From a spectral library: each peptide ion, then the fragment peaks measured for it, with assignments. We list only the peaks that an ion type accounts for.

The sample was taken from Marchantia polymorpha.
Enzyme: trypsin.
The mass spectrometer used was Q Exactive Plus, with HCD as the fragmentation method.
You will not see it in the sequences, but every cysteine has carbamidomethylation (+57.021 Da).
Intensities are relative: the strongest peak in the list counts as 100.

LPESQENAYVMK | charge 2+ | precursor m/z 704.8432
1198.5369;26 y10
1069.4978;39 y9
1032.4557;4 b9
982.4656;6 y8
965.4339;3 y8-NH3
869.4017;7 b8
854.4054;12 y7
725.3633;10 y6
695.8320;13 parent-H2O 2+
648.2990;100 y11 2+
639.2958;14 y11-H2O 2+
611.3226;5 y5
540.2853;6 y4
442.1922;4 PESQ internal
377.2213;10 y3
340.1896;6 b3
314.1334;6 PES internal
278.1528;28 y2
260.1426;3 y2-H2O
227.1021;26 PE internal
216.0977;3 SQ internal
211.1437;16 b2
199.1073;15 PE-CO internal
183.1489;17 a2
147.1124;23 y1
136.0754;11 Y immonium
130.0862;8 y1-NH3
129.1022;14 y1-H2O
104.0531;6 M immonium
102.0552;4 E immonium
101.0713;4 Q immonium
Reliability: 0.99

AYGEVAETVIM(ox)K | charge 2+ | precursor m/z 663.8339
1092.5593;28 y10
1035.5282;5 y9
1028.5531;31 y10-CH4SO
906.4949;24 y8
807.4259;40 y7
743.4272;23 y7-CH4SO
736.3904;18 y6
672.3940;7 y6-CH4SO
607.3463;13 y5
543.3471;4 y5-CH4SO
520.2375;4 b5
506.2964;6 y4
492.2445;5 a5
421.1701;13 b4
407.2302;19 y3
401.2032;4 VAET internal
393.1755;9 a4
357.1759;10 GEVA internal
350.1338;14 YGE internal
343.2329;5 y3-CH4SO
294.1474;24 y2
292.1281;23 b3
286.1390;13 GEV internal
235.1073;37 b2
221.0916;6 YG internal
207.1123;100 a2
187.0712;16 GE internal
171.1128;9 VA internal
147.1125;19 y1
143.1174;13 VA-CO internal
136.0755;59 Y immonium
130.0860;7 y1-NH3
129.1021;9 y1-H2O
102.0551;5 E immonium
Reliability: 0.99

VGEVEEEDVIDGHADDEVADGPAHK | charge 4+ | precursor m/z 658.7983
1224.5469;22 y12
1124.4777;30 y21 2+
1115.4602;21 y21-H2O 2+
1059.9552;23 y20 2+
1050.9436;16 y20-H2O 2+
995.4338;36 y19 2+
986.4244;21 b9
930.9139;40 y18 2+
919.8831;18 b17 2+
873.3996;19 y17 2+
823.8689;74 y16 2+
767.3276;35 y15 2+
709.8134;28 y14 2+
695.3470;70 y7
624.3102;63 y6
509.2832;91 y5
452.2572;19 y4
286.1395;100 b3
284.1696;23 y2
259.0921;24 EE internal
258.1444;21 a3
255.1434;18 y5 2+
245.0752;23 ED internal
241.0811;24 EE-H2O internal
229.1177;52 EV internal
201.1229;71 EV-CO internal
187.0707;53 GE internal
159.0760;28 GE-CO internal
157.0968;61 b2
147.1129;48 y1
130.0856;22 y1-NH3
129.1021;46 a2
110.0713;22 H immonium
102.0552;55 E immonium
Reliability: 0.99

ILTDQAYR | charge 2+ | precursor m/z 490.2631
866.4348;25 y7
848.4191;7 y7-H2O
753.3500;100 y6
736.3218;3 y6-NH3
652.3030;17 y5
537.2761;25 y4
520.2492;3 y4-NH3
519.2644;2 y4-H2O
481.2538;4 parent-H2O 2+
424.7163;8 y7-H2O 2+
416.1729;3 TDQA internal
409.2166;6 y3
338.1809;3 y2
321.1547;2 y2-NH3
227.1746;19 b2
215.1379;3 LT internal
199.1799;63 a2
187.1436;2 LT-CO internal
175.1184;14 y1
158.0919;2 y1-NH3
136.0753;8 Y immonium
112.0868;3 R-NH3 immonium
101.0710;3 Q immonium
Reliability: 0.99

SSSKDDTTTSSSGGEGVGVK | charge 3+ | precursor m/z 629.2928
1064.5110;8 y12
992.4139;7 b10-H2O
963.4708;44 y11
923.3910;12 b9
905.3735;10 b9-H2O
876.4418;56 y10
822.3429;20 b8
804.3309;22 b8-H2O
789.4083;76 y9
721.2914;20 b7
702.3768;100 y8
645.3559;34 y7
620.2540;12 b6
496.7109;9 b10-H2O 2+
459.2902;26 y5
453.1942;38 b9-H2O 2+
402.6731;17 b8-H2O 2+
402.2716;9 y4
386.2033;9 y9-H2O 2+
303.2028;28 y3
244.0923;10 b3-H2O
175.0711;35 b2
157.0606;15 b2-H2O
147.1123;31 y1
147.0762;30 a2
145.0606;9 SG internal
130.0861;17 y1-NH3
129.1020;42 y1-H2O
102.0552;9 E immonium
Reliability: 0.99